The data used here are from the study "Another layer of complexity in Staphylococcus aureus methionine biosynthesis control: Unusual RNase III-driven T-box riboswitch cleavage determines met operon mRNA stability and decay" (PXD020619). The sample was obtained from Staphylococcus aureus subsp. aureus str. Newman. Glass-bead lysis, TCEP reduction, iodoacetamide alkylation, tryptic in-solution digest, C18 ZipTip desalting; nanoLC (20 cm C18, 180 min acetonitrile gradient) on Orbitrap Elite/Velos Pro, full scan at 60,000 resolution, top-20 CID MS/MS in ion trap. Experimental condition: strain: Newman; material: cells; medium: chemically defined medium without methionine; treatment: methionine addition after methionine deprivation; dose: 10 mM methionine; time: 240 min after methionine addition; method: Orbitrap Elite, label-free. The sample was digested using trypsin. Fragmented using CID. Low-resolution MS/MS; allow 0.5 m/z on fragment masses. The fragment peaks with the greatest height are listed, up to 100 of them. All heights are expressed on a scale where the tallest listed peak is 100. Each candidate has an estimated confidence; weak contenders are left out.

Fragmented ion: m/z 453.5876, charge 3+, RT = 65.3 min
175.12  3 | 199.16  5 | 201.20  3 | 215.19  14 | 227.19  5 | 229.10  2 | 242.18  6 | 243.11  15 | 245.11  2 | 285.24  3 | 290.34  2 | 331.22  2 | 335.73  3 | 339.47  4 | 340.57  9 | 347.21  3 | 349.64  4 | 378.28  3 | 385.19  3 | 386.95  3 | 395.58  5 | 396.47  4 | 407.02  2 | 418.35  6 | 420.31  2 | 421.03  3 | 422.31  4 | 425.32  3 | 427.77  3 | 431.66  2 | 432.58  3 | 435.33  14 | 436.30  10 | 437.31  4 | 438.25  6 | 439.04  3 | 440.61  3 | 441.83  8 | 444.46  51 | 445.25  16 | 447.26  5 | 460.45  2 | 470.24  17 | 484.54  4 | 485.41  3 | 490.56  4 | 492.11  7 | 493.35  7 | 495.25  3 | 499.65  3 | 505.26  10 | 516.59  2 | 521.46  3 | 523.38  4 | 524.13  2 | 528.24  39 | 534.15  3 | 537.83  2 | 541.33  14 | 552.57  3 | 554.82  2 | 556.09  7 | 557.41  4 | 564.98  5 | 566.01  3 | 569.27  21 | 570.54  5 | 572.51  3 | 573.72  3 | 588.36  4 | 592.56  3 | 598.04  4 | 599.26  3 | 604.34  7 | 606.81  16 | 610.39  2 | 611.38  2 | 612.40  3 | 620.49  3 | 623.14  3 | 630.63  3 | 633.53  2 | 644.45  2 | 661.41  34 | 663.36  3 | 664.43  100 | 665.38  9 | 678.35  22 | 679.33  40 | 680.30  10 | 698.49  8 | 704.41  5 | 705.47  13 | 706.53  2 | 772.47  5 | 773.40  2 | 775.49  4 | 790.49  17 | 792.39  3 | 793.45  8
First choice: DRVVVEGVNIMK (99%)
Calculated mass: 1357.7388 Da
Precursor mass error: +1.6 ppm
Backbone bonds with an ion: 6 of 11
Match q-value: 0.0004
Taxon: Staphylococcus aureus
Residues whose order the peaks leave open: D1-V4, N9-M11
Fragment ions:
mz,ion
470.24,b(4)
505.26,y(4)
541.33,b(10)++ or a(5)
569.27,b(5)
604.34,y(5)
606.81,b(11)++
661.41,y(6)
790.49,y(7)